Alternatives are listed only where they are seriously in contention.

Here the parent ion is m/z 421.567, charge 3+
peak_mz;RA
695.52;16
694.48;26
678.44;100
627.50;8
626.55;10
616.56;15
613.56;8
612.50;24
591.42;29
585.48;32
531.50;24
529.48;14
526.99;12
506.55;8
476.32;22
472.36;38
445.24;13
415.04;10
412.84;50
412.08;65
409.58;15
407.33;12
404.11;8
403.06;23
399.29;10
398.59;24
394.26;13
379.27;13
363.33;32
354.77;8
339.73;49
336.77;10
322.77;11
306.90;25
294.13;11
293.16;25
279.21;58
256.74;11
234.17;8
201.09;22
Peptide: TKEIISDIESK, probability 99%
Formula: C54H95N13O21
Share of listed intensity explained: 38%
Cleavages seen: 6 of 10
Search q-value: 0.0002
From protein: Uncharacterized protein (NWMN_1861, A0A0H3K9B0)
Position in protein: 45-55
Species: Staphylococcus aureus
Peak assignments: 234.17 = y2 +SK, 363.33 = y3 +E, 476.32 = y4 +I, 591.42 = y5 +D, 678.44 = y6 +S, 339.73 = y6++, 472.36 = b4, 585.48 = b5 +I, 336.77 = b6++ +S, 394.26 = b7++ +D, 506.55 = b9-H2O++

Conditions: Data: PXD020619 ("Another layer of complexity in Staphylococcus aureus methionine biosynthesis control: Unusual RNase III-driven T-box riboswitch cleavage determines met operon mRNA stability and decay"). Species sampled: Staphylococcus aureus subsp. aureus str. Newman. Glass-bead lysis, TCEP reduction, iodoacetamide alkylation, tryptic in-solution digest, C18 ZipTip desalting; nanoLC (20 cm C18, 180 min acetonitrile gradient) on Orbitrap Elite/Velos Pro, full scan at 60,000 resolution, top-20 CID MS/MS in ion trap. Protease used: trypsin. Peptides were fragmented with CID. Low-resolution MS/MS; allow 0.5 m/z on fragment masses.